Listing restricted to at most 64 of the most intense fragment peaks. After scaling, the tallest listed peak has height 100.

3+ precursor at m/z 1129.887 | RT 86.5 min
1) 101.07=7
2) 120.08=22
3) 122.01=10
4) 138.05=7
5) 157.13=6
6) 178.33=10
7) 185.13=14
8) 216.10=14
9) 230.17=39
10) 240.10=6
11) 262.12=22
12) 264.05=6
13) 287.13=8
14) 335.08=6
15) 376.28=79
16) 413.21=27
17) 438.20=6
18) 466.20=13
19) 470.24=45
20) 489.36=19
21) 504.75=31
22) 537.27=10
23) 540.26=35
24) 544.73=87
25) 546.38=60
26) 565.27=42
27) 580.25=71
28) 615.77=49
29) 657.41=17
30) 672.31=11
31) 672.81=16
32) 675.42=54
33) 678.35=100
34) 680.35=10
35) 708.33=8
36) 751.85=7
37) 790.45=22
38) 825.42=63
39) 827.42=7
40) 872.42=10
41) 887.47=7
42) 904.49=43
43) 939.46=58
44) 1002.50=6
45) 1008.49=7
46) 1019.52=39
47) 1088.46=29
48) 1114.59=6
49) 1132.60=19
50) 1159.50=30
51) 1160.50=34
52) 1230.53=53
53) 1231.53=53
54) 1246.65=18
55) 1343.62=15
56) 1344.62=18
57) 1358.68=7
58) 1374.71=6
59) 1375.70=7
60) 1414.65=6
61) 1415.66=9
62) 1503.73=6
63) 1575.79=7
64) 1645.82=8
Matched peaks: b4 678.35, y1 376.28, b5 825.42, y3 546.38, b6 939.46, y4 675.42, b9 M+1 1231.53, b9 1230.53, y6 904.49, b3 565.27, intact tag 230.17, y7 1019.52, b8 M+1 1160.50, b8 1159.50, b7 1088.46, y5 790.45, int FN 262.12, immonium F 120.08, y2 489.36, y8 1132.60, y9 1246.65, b10 M+1 1344.62, y4-H2O 657.41, b10 1343.62, int AL 185.13, int SQ 216.10, b2 466.20, a3 537.27, b11 M+1 1415.66, y13 1645.82, int ASQ 287.13, immonium Q 101.07, y10 M+1 1375.70, y6-NH3 887.47, y8-H2O 1114.59, int NC[Methylthio] 264.05, b11 1414.65, y10 1374.71, y7-NH3 1002.50, int AL-CO 157.13, a2 438.20, int NC[Methylthio]A 335.08
Putative peptide: [TMT6plex]-SC[Methylthio]VLFNC[Methylthio]AALASQIAAEQNLDNDEGLK[TMT6plex] [0.99]
Modified residues: a TMT 6/10/11-plex tag on the N-terminus, methylthio (MMTS) blocking on C2, methylthio (MMTS) blocking on C7 and a TMT 6/10/11-plex tag on K27 | Protein's organism: Mus musculus

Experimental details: Taxonomy: Mus musculus. Tissue proteins extracted, trypsin digested, TMT 10-plex labeled and pooled; acetyl-lysine immunoaffinity enrichment, then TiO2 phosphopeptide enrichment of flow-through; 2D nanoLC-MS/MS on Dionex UltiMate 3000 with Orbitrap Fusion Lumos, MS2 quantification. Sample conditions: strain: C57BL/6J; material: quadriceps muscle; extract: TiO2 phosphopeptide enrichment (acetyl-lysine flow-through); sex: male; mixed groups: young, aged, aged + Corylin, pooled reference. Protease used: trypsin. Spectra were acquired on Orbitrap Fusion Lumos.